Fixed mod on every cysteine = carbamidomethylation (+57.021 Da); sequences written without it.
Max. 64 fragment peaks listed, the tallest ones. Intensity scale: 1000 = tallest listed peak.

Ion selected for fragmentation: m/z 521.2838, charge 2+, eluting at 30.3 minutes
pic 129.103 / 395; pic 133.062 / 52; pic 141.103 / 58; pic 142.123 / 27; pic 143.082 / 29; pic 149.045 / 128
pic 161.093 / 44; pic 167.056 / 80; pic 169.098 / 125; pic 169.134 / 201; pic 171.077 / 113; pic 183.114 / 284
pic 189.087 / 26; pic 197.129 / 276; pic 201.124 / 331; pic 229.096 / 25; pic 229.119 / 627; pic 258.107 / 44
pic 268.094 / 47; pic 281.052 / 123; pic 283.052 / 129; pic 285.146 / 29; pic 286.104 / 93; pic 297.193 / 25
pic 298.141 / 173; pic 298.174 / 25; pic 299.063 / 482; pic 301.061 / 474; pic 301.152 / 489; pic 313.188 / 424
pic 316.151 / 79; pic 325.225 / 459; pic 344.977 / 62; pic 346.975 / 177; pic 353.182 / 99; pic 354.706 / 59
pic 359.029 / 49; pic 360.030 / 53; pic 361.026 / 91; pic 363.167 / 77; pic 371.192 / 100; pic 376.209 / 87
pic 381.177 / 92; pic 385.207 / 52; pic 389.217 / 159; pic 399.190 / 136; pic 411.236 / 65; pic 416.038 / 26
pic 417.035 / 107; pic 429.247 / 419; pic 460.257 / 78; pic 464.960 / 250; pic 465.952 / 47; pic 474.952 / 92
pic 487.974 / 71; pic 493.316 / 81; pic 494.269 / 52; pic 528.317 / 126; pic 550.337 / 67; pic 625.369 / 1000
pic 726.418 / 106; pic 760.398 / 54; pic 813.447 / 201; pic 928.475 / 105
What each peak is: 133.062 is y2 | 141.103 is internal-PA-CO | 161.093 is internal-ST-CO | 169.098 is internal-PA | 169.134 is internal-PV-CO | 171.077 is internal-ST-H2O | 189.087 is internal-ST | 197.129 is internal-PV | 201.124 is a2 | 229.119 is b2 | 297.193 is internal-KPA | 298.141 is b3-H2O | 301.152 is y4 | 313.188 is y7^2 | 316.151 is b3 | 325.225 is internal-PVK | 354.706 is y8-H2O^2 | 385.207 is internal-STPV | 399.190 is b4-H2O | 429.247 is y5 | 493.316 is internal-PVKPA | 528.317 is y6 | 550.337 is internal-PVKPAG | 625.369 is y7 | 726.418 is y8 | 813.447 is y9 | 928.475 is y10
Suggested sequence: IDSTPVKPAGG
Est. probability: 99%
Formula: C45H76N12O16
Mass error: +2.7 ppm
Intensity explained: 58%
Cleavages seen: 8 of 10
Precursor neutral mass: 1040.553 Da

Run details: The biological source of the sample is Homo sapiens. Fragmented by HCD.